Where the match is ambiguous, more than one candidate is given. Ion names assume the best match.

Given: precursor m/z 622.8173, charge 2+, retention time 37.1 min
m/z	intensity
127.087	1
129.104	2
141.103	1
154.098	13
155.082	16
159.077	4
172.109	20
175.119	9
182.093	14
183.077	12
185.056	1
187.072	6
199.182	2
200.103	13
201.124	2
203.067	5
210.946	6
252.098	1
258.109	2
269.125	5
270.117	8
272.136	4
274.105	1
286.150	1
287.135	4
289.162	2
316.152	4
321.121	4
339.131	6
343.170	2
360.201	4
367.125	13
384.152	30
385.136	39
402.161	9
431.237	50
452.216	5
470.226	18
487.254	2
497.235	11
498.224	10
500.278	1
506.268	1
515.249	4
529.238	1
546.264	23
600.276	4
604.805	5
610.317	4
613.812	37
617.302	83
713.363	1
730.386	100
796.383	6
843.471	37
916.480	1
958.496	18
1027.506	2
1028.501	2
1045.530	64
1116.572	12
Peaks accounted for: 175.119 -> y1; 289.162 -> y2; 360.201 -> y3; 431.237 -> y4; 546.264 -> y5; 617.302 -> y6; 730.386 -> y7; 843.471 -> y8; 958.496 -> y9; 1045.530 -> y10; 1116.572 -> y11; 200.103 -> b2; 287.135 -> b3; 402.161 -> b4; 515.249 -> b5; 272.136 -> y2-NH3; 343.170 -> y3-NH3; 529.238 -> y5-NH3; 600.276 -> y6-NH3; 713.363 -> y7-NH3; 1028.501 -> y10-NH3; 182.093 -> b2-H2O; 183.077 -> b2-NH3; 269.125 -> b3-H2O; 384.152 -> b4-H2O; 385.136 -> b4-NH3; 497.235 -> b5-H2O; 498.224 -> b5-NH3; 610.317 -> b6-H2O; 796.383 -> b8-H2O; 172.109 -> a2; 487.254 -> a5; 613.812 -> prec-H2O 2+; 159.077 -> internal AS; 185.056 -> internal SD-H2O; 187.072 -> internal AD; 203.067 -> internal SD; 258.109 -> internal ADA; 274.105 -> internal ASD; 316.152 -> internal SDI
Best match: QASDIIADAANR (99%)
Modifications: none
Theoretical neutral mass: 1243.6157 Da
Precursor error: +3.5 ppm
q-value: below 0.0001
Protein: Small ribosomal subunit protein uS2 (rpsB, Q57CX7)
Location: 77-88
Taxon: Brucella abortus
Order not shown by the fragments: none

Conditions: Species sampled: Brucella abortus. Sample details: strain: 104-M; material: cells. The proteins had been digested by trypsin. The peptides were measured on Q Exactive.